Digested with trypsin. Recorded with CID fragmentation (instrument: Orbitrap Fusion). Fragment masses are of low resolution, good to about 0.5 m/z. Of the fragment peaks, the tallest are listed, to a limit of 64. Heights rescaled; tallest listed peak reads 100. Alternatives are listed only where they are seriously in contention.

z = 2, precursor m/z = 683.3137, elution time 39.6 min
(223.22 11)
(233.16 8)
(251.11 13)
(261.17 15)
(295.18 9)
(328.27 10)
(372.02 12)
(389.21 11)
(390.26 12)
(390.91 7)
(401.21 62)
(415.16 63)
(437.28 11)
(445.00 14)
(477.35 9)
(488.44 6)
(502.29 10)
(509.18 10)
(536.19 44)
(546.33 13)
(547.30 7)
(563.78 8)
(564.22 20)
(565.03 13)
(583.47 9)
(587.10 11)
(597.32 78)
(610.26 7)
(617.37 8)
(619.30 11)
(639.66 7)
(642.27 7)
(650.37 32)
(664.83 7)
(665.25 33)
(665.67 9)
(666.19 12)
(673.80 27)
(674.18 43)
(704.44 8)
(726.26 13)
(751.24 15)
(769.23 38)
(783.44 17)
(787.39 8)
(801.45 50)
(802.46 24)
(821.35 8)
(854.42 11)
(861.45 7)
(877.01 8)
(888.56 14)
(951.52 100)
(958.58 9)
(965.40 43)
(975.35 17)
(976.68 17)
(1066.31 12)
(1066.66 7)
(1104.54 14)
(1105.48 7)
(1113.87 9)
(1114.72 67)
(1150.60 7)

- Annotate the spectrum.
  [(401.21, "y3 +PER"), (597.32, "y5 +PV"), (726.26, "y6 +E"), (783.44, "y7 +G"), (854.42, "y8 +A"), (951.52, "y9 +P"), (1066.66, "y10 +D"), (639.66, "y12^2+ +PD"), (415.16, "b4"), (769.23, "b8"), (965.40, "b10 +PV"), (751.24, "b8-H2O"), (674.18, "parent-H2O^2+")]

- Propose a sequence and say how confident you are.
  SPDDPAGEPVPER
How sure: 99%

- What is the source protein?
  ethanolamine-phosphate cytidylyltransferase (AB1Y20_003253, A0AB34JB23), residues 371 to 383.

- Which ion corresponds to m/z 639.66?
  Peak m/z 639.66 -> y12^2+: the last 12 residues (PDDPAGEPVPER), charge 2+.

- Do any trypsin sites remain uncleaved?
  No, none.